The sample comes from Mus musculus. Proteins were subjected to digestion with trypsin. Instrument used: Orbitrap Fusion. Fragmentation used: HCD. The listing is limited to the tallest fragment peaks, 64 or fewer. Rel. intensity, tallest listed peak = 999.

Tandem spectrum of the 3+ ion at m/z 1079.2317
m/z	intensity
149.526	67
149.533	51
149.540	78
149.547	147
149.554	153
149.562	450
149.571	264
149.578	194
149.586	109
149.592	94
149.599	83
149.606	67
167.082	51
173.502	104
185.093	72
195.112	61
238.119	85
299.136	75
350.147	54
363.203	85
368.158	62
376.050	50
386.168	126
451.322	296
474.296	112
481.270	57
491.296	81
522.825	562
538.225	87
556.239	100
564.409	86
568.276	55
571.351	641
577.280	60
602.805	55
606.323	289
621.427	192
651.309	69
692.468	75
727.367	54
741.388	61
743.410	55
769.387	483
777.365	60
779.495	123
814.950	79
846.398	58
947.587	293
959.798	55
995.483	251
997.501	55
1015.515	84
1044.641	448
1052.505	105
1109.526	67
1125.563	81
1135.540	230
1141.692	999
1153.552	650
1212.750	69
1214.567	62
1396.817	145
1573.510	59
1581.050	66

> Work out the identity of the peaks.
451.322 y1+
564.409 y2+
621.427 y3+
692.468 y4+
779.495 y5+
947.587 y7+
474.296 y7++
1044.641 y8+
522.825 y8++
1141.692 y9+
571.351 y9++
1396.817 y12+
491.296 b1+
606.323 b2+
769.387 b3+
995.483 b5+
1052.505 b6+
1153.552 b7+
1135.540 b7-H2O+
741.388 a3+
1125.563 a7+
167.082 PS-H2O internal
185.093 PS internal
195.112 PP internal
299.136 PSGG internal
363.203 APPP internal
386.168 PSGGS internal

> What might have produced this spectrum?
(+304.21)-WDYPEGTPSGGSSTLPSAPPPASAGLK(+304.21)
How sure: near certain, 99%
Alternative assignments: none found

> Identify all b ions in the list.
b1, b2, b3, b5, b6 and b7.

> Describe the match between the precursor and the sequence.
Since the calculated m/z is 1079.2304, the error works out to +1.2 ppm.